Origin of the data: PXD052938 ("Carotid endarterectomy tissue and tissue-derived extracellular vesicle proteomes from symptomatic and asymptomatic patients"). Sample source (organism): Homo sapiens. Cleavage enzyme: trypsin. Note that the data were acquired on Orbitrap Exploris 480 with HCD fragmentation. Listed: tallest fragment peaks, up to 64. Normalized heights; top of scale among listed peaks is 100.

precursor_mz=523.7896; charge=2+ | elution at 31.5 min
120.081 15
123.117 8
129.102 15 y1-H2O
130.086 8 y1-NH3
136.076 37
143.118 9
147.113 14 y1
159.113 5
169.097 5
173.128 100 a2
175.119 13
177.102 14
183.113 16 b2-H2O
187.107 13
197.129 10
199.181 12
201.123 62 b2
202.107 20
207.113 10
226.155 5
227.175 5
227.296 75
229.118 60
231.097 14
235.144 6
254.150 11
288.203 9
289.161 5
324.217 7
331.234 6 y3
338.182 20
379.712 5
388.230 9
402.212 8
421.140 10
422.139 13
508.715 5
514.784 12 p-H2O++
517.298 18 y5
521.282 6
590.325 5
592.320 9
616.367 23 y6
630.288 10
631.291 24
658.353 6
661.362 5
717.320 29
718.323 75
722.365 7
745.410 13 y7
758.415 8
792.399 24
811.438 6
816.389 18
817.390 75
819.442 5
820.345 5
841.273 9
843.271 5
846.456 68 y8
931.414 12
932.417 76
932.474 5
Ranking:
* SITEVGEALK - firm
PTMs: none
Molecular formula: C45H79N11O17
Calculated mass: 1045.5655 Da
Species: Homo sapiens
Probable co-eluting peptide: IDVSYEYR (2+), giving 175.119 y1; 229.118 b2; 338.182 y2; 630.288 y4; 717.320 y5; 816.389 y6; 931.414 y7